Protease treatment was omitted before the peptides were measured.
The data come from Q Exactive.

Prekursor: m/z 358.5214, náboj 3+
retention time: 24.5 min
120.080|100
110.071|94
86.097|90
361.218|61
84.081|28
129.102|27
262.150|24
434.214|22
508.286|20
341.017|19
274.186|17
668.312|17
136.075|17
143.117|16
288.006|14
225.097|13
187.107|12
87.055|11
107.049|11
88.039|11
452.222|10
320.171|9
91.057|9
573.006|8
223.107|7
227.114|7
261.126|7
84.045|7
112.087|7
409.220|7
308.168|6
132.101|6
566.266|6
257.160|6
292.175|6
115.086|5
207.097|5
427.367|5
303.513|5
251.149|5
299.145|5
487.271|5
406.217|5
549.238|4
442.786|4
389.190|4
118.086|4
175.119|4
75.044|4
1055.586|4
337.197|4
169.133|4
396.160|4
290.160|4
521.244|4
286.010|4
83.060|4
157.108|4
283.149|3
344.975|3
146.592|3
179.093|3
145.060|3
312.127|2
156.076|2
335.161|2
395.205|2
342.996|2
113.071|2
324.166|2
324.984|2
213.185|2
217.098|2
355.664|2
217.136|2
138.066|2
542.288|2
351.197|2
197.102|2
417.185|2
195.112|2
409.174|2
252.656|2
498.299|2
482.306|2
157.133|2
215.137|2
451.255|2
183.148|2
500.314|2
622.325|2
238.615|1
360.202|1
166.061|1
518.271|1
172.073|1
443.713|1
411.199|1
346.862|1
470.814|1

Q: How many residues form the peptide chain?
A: Residue count: 10.

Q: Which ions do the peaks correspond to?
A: y1 +V (118.086) | y2 +R (274.186) | y3 +S (361.218) | y4 +F (508.286) | y5 +N (622.325) | b3 +GLH (308.168) | b4 +S (395.205) | b5 +G (452.222) | b6 +N (566.266) | y2-NH3 (257.160) | y8-NH3²⁺ (443.713) | b3-H2O (290.160) | b5-H2O (434.214) | b6-NH3 (549.238) | a2 (143.117) | int(SG) (145.060) | int(HS-CO) (197.102) | int(HS) (225.097) | int(LH) (251.149) | int(HSGN) (396.160) | imm(L/I) (86.097) | imm(N) (87.055) | imm(H) (110.071) | imm(R-NH3) (112.087) | imm(F) (120.080)

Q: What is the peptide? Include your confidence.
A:
- GLHSGNFSRV, probability 0.99